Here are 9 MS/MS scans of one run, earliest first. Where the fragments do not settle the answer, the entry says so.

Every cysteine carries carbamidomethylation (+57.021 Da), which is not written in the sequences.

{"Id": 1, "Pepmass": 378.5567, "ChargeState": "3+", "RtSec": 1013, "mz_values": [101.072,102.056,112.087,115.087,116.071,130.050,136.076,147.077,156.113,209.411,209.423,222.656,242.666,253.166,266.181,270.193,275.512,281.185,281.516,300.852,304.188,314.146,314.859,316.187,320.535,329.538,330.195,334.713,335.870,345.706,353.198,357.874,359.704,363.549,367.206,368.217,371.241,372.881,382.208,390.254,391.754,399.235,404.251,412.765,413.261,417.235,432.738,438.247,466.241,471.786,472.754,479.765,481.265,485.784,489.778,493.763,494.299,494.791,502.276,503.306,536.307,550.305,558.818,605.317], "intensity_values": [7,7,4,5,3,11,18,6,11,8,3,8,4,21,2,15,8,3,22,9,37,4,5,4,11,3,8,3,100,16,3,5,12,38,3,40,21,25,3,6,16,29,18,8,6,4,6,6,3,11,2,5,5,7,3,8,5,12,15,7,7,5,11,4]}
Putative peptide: LREIRRYQ
Match confidence: confident, 99%
Matched intensity: 40%
Cleavages seen: 5 of 7
Peptide ends: one end was not made by the enzyme
Order not fixed by the main ion series: L1-R2, I4-R5
Peaks accounted for:
368.217  y5++
399.235  b3
372.881  parent-NH3+++
253.166  b2-NH3
371.241  a3
404.251  b6-NH3++
136.076  imm. Y
502.276  y7-NH3++
270.193  b2
359.704  y5-NH3++
130.050  y1-NH3
412.765  b6++
101.072  imm. Q
102.056  imm. E
485.784  b7-NH3++
147.077  y1
432.738  y6++
494.299  b7++
605.317  y4-NH3
112.087  imm. R-NH3
382.208  b3-NH3
466.241  y3
334.713  b5++

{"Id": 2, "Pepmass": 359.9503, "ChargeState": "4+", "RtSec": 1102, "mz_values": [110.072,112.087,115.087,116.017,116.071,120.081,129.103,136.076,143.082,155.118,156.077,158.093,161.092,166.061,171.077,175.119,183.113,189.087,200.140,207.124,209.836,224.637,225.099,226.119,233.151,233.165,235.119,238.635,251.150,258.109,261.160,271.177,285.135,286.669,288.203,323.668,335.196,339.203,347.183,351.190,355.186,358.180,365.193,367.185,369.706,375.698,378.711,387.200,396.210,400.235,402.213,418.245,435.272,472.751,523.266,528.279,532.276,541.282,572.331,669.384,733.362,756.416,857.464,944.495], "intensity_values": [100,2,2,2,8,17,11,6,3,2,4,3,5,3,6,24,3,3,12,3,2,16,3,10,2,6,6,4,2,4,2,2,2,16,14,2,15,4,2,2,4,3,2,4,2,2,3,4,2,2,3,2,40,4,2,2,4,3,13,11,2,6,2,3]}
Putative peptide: KNLHSTSPHFIR
Match confidence: confident, 99%
Matched intensity: 75%
Cleavages seen: 9 of 11
Peptide ends: one end was not made by the enzyme
Order not fixed by the main ion series: K1-L3
Peaks accounted for:
110.072  imm. H
435.272  y3
175.119  y1
120.081  imm. F
286.669  y4++
335.196  y5++
288.203  y2
572.331  y4
669.384  y5
226.119  b2-NH3
171.077  int(ST-H2O)
233.165  int(FI-CO)
235.119  int(PH)
756.416  y6
161.092  int(ST-CO)
339.203  b3-NH3
532.276  y9-H2O++
238.635  b4-NH3++
472.751  y8++
189.087  int(ST)
378.711  y6++
225.099  int(HS)
207.124  int(PH-CO)
158.093  y1-NH3
541.282  y9++
944.495  y8
857.464  y7
271.177  y2-NH3
418.245  y3-NH3
375.698  b7-H2O++
365.193  int(NLH)
112.087  imm. R-NH3
251.150  int(LH)
261.160  int(FI)
285.135  int(HF)
369.706  y6-H2O++

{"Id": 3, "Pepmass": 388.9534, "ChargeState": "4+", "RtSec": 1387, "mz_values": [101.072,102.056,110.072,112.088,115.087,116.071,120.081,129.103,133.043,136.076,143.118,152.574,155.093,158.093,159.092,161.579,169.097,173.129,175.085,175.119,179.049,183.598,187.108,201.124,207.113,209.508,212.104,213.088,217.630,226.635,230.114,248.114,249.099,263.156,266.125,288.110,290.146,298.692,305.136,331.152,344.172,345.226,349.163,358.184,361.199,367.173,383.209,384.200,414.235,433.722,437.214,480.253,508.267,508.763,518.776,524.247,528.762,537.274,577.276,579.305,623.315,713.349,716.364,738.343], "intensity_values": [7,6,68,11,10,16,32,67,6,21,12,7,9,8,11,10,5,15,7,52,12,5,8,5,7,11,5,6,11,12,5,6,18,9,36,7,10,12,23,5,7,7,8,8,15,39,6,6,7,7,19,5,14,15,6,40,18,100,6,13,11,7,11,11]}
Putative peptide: HQTIGGSRHAFWR
Match confidence: confident, 99%
Matched intensity: 54%
Cleavages seen: 9 of 12
Peptide ends: one end was not made by the enzyme
Order not fixed by the main ion series: H1-Q2, G6-R8
Peaks accounted for:
537.274  b5
110.072  imm. H
175.119  y1
367.173  b3
266.125  b2
120.081  imm. F
249.099  b2-NH3
528.762  y9-NH3++
361.199  y2
508.763  y8++
508.267  y3
579.305  y4
716.364  y5
159.092  imm. W
112.088  imm. R-NH3
158.093  y1-NH3
358.184  int(GGSR)
349.163  b3-H2O
175.085  b3-H2O++
344.172  y2-NH3
101.072  imm. Q
248.114  b2-H2O
577.276  b6-NH3
230.114  int(QT)
480.253  b4
212.104  int(QT-H2O)

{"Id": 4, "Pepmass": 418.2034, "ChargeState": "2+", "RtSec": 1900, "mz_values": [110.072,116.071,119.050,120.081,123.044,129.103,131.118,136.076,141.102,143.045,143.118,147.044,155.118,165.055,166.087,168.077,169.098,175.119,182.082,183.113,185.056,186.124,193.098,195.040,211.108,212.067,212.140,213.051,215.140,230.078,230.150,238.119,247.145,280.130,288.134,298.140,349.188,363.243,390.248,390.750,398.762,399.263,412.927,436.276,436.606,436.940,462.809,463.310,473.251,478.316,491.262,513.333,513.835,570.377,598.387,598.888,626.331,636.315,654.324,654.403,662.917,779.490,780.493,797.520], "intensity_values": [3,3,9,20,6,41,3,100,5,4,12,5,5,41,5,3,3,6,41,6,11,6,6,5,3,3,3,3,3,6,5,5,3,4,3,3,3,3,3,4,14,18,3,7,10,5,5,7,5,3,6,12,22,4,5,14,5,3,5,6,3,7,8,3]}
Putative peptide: KGTFGYY
Match confidence: possible, 55%
Next best: other (possible, 45%)
Peaks accounted for:
136.076  imm. Y
182.082  y1
120.081  imm. F
491.262  b5
186.124  b2
473.251  b5-H2O
626.331  a6
654.324  b6
636.315  b6-H2O
169.098  b2-NH3

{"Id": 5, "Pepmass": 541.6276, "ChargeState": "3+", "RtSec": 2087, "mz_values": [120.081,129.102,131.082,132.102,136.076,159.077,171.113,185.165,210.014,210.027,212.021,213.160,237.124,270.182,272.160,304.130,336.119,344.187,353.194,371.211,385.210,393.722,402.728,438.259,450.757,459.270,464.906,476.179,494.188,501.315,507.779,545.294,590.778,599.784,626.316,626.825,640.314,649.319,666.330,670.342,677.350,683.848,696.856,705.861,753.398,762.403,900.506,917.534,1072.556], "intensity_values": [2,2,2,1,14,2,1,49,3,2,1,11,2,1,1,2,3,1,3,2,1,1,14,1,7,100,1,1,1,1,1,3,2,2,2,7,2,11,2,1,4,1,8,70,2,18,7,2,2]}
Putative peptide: VLGTYGDPYRRNVL
Match confidence: confident, 99%
Matched intensity: 83%
Cleavages seen: 9 of 13
Peptide ends: one end was not made by the enzyme
Order not fixed by the main ion series: G6-D7, P8-R10, R11-N12
Peaks accounted for:
459.270  y7++
705.861  y12++
185.165  a2
762.403  y13++
136.076  imm. Y
213.160  b2
696.856  b12++
450.757  y7-NH3++
900.506  y7-NH3
626.825  y10++
677.350  y11++
336.119  int(YGD)
545.294  y9++
753.398  y13-H2O++
1072.556  y9-NH3
159.077  int(GT)
917.534  y7
131.082  int(GT-CO)
272.160  int(LGT)
270.182  b3
132.102  y1
507.779  y8-H2O++
171.113  int(LG)
501.315  y4

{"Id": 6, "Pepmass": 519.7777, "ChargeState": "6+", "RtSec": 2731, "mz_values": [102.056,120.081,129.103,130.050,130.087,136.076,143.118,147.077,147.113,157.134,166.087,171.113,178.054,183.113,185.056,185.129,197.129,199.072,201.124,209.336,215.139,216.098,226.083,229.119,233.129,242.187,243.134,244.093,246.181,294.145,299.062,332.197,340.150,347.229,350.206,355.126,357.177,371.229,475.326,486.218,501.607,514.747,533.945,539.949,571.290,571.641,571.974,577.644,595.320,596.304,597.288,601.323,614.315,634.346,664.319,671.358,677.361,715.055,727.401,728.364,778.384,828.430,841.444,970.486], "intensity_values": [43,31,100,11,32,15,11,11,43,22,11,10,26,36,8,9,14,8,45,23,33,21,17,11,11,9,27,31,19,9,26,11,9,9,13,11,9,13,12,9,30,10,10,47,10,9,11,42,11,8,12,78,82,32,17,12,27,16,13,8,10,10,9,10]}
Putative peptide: KLEQDINELEVALDSANRARADADKTVK as its M+1 isotope
Match confidence: probable, 95%
Matched intensity: 71%
Cleavages seen: 16 of 27
Order not fixed by the main ion series: K1-L2, Q4-D5, S15-D24
Peaks accounted for:
129.103  y1-H2O
614.315  b5
601.323  y17+++
539.949  y15+++
201.124  int(TV)
147.113  y1
102.056  imm. E
577.644  y16+++
183.113  int(TV-H2O)
215.139  int(LE-CO)
130.087  y1-NH3
634.346  y18+++
244.093  int(QD)
501.607  y14+++
243.134  int(LE)
677.361  y19+++
157.134  int(AL-CO)
216.098  int(QD-CO)
246.181  y2
715.055  y20+++
727.401  b6
371.229  b3
597.288  b5-NH3
475.326  y4
143.118  int(VA-CO)
229.119  int(DI)
171.113  int(VA)
970.486  b8
841.444  b7
357.177  int(QDI)
185.129  int(AL)
242.187  b2
486.218  int(LEQD)
347.229  y3
596.304  b5-H2O

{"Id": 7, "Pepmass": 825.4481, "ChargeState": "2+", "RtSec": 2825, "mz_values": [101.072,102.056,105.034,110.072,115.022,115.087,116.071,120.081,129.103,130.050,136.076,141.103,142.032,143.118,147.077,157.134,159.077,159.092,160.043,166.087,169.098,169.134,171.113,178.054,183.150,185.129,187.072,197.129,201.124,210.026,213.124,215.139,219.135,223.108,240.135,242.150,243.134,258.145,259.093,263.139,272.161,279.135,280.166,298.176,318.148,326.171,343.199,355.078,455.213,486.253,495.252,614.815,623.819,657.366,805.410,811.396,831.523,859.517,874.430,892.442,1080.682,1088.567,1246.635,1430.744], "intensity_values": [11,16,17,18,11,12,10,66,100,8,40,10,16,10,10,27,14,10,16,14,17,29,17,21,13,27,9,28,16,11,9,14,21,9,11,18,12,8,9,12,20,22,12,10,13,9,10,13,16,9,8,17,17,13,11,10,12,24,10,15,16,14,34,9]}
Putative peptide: KELFTGESPVTGLALS as its M+1 isotope
Match confidence: probable, 90%
Matched intensity: 31%
Cleavages seen: 7 of 15
Order not fixed by the main ion series: K1-E2, L3-E7, T11-G12, L13-A14, L15-S16
Peaks accounted for:
120.081  imm. F
1246.635  b12
219.135  y2
272.161  y3-H2O
242.150  int(GLA)
614.815  b12-H2O++
623.819  b12++
102.056  imm. E
201.124  y2-H2O
892.442  b8
1088.567  b10
280.166  int(PVT-H2O)
240.135  b2-H2O
805.410  b7
298.176  int(PVT)
343.199  int(TGLA)
874.430  b8-H2O
1430.744  b14
495.252  b9++
258.145  b2

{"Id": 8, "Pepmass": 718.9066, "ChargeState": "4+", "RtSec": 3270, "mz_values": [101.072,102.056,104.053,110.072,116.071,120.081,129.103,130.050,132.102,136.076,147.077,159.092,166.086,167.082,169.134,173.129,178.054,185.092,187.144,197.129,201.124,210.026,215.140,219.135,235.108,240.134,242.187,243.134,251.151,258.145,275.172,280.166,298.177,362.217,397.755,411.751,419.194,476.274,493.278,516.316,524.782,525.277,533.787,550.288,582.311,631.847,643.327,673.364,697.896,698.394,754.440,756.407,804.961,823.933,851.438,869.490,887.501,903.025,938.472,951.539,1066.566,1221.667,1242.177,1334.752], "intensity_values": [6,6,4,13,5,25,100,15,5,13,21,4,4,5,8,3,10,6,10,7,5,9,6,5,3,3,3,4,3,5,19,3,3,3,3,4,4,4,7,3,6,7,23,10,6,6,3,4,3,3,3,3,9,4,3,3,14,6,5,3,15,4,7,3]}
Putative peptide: KSHRLTVEDPVTLEYIARFVAGIKQ as its M+2 isotope
Match confidence: confident, 99%
Matched intensity: 56%
Cleavages seen: 12 of 24
Order not fixed by the main ion series: K1-T6, E14-V20, A21-G22
Peaks accounted for:
120.081  imm. F
533.787  b9++
147.077  y1
275.172  y2
1066.566  b9
130.050  y1-NH3
110.072  imm. H
136.076  imm. Y
187.144  int(LT-CO)
804.961  y14++
169.134  int(PV-CO)
1242.177  b22++
525.277  b9-NH3++
197.129  int(PV)
524.782  b9-H2O++
582.311  b10++
102.056  imm. E
215.140  int(LT)
101.072  imm. Q
631.847  b11++
903.025  y16++
201.124  int(TV)
258.145  y2-NH3
673.364  b12-H2O++
411.751  b7++
476.274  b8++
243.134  int(LE)
173.129  int(TV-CO)
698.394  y12++ iso1
242.187  int(IK)
697.896  y12++
516.316  y5
298.177  int(PVT)
951.539  b8
754.440  y13++
280.166  int(PVT-H2O)
362.217  b6++

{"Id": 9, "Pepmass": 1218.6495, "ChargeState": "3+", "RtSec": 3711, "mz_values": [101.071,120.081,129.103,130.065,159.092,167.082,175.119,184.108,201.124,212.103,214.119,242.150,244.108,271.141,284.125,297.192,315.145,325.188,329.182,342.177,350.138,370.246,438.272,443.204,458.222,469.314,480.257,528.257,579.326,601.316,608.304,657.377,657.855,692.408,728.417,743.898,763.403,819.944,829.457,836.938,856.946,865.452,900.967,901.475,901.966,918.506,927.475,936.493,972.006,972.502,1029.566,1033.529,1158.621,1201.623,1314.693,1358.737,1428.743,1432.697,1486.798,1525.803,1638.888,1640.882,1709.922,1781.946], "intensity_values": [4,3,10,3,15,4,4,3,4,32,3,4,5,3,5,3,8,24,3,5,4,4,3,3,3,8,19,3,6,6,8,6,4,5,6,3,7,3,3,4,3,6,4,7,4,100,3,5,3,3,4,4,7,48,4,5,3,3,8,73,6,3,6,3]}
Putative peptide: KQLVGMATSLESLQWGAAAALPNLPADPELVGFTR as its M+2 isotope
Match confidence: confident, 99%
Matched intensity: 92%
Cleavages seen: 25 of 34
Order not fixed by the main ion series: K1-L3, G5-M6, S9-L10, S12-L13, P25-A26, P28-E29, G32-T34
Peaks accounted for:
918.506  y8
1525.803  y14
1201.623  y11
212.103  int(PN)
325.188  int(LPN)
480.257  y4
159.092  imm. W
608.304  int(PNLPAD)
469.314  b4
315.145  int(QW)
1486.798  b14
901.475  y8-NH3
763.403  y14++
1158.621  b11
657.377  b6
579.326  y5
601.316  y11++
1638.888  y15
865.452  b16++
728.417  b7
1709.922  y16
284.125  int(PAD)
692.408  y6
936.493  b18++
244.108  int(WG)
1358.737  b13
1029.566  b10
101.071  imm. Q
370.246  b3
201.124  int(SL)
900.967  b17++
242.150  int(QL)
1033.529  y9
1314.693  y12
657.855  y12++
175.119  y1
836.938  b15++
972.502  b19++ iso1
743.898  b14++
829.457  b8
120.081  b2-H2O++
214.119  int(AAA)
458.222  int(ESLQ)
184.108  int(PN-CO)
271.141  int(GAAA)
1428.743  y13
329.182  int(SLQ)
856.946  b16-NH3++
438.272  int(LPNL)
819.944  y15++
972.006  b19++
443.204  int(QWGA)
927.475  b18-H2O++

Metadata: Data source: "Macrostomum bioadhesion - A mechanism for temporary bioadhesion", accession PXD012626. Origin (species): Macrostomum lignano. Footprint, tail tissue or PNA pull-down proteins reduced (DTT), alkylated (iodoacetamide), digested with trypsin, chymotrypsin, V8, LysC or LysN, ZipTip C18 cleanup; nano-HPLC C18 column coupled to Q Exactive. Conditions of this sample: strain: DV1; material: tail tissue; extract: deglycosylated. Enzymatic digestion was performed using Lys-N. The spectra come from Q Exactive, and fragmentation was by HCD.